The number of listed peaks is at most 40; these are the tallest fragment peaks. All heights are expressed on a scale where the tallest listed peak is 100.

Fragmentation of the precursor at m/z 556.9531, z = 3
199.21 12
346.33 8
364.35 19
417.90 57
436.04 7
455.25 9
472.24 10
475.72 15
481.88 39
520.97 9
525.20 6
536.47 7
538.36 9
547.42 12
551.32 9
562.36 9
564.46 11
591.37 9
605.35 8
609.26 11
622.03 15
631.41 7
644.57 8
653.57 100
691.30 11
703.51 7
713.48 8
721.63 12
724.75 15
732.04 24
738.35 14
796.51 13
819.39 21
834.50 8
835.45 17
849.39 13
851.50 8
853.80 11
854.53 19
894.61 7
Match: LIHPTTGDPYAGDRR
How sure: probable, 90%
Mods: none
Elemental formula: C72H113N23O23
Calculated mass: 1667.8380 Da
Mass error: -0.3 ppm
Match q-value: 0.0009
Residues the ladder does not order: P4-T5, T6-D8, P9-R15
Peak assignments: 199.21 = a2, 346.33 = b3-H2O, 364.35 = b3, 417.90 = y7^2+, 436.04 = y12^3+, 475.72 = y8^2+ or y13-H2O^3+, 481.88 = y13^3+, 551.32 = precursor-H2O^3+, 562.36 = b5, 644.57 = y12-H2O^2+, 653.57 = y12^2+, 834.50 = y7, 835.45 = b8

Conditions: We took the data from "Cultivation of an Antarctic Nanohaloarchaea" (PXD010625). Experimental condition: run type: fraction series; organism: Candidatus Nanohaloarchaeum antarcticus with Halorubrum lacusprofundi (enrichment co-culture); material: cells (whole cell protein extract); extract: SDS-PAGE gel slice, in-gel trypsin digest; fraction: gel slice below 52 kDa. For digestion, trypsin was used. Instrument: Orbitrap Fusion Lumos. MS2 resolution: low (0.5 m/z tolerance).